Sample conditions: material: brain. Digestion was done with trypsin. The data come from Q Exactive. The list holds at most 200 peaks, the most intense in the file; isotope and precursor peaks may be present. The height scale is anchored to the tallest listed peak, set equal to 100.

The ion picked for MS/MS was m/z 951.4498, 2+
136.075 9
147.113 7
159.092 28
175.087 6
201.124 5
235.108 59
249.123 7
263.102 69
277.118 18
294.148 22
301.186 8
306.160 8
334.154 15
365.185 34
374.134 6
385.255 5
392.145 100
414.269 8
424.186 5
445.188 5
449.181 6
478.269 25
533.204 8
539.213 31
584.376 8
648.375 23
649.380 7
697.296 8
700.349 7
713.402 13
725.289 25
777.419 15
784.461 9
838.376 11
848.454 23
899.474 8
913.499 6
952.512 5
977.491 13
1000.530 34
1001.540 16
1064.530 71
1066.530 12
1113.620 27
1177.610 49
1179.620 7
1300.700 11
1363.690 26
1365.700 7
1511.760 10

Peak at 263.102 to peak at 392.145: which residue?
The interval measures 129.043 and matches glutamate (E), residue mass 129.043.

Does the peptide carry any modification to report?
Yes, this peptide carries oxidation on M15.

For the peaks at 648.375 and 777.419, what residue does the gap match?
It works out to 129.044, which fits glutamate (E) (residue mass 129.043).

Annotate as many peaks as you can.
147.113 y(1), 159.092 imm. W, 201.124 internal LS, 235.108 a(2), 263.102 b(2), 277.118 y(2)-17, 294.148 y(2), 301.186 y(3)-64, 306.160 internal FW-28, 334.154 internal FW, 365.185 y(3), 374.134 b(3)-18, 392.145 b(3), 414.269 y(4)-64, 424.186 internal FEF, 478.269 y(4), 539.213 b(4), 584.376 y(6)-64, 648.375 y(6), 649.380 y(6)+i, 697.296 a(5), 725.289 b(5), 777.419 y(7), 784.461 y(8)-64, 838.376 b(6), 848.454 y(8), 913.499 y(9)-64, 977.491 y(9), 1000.530 y(10)-64, 1001.540 y(10)-64+i, 1064.530 y(10), 1113.620 y(11)-64, 1177.610 y(11), 1363.690 y(12)

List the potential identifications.
DFEFWLSEAEGLLAM(+15.99)K (0.99)

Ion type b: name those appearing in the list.
b2, b3, b4, b5 and b6.

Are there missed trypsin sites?
The peptide contains none.

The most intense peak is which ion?
m/z 392.145 is b(3): the first 3 residues (DFE), charge 1+.

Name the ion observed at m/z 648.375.
Ion: y(6). m/z: 648.375. Corresponds to the last 6 residues (GLLAMK), charge 1+.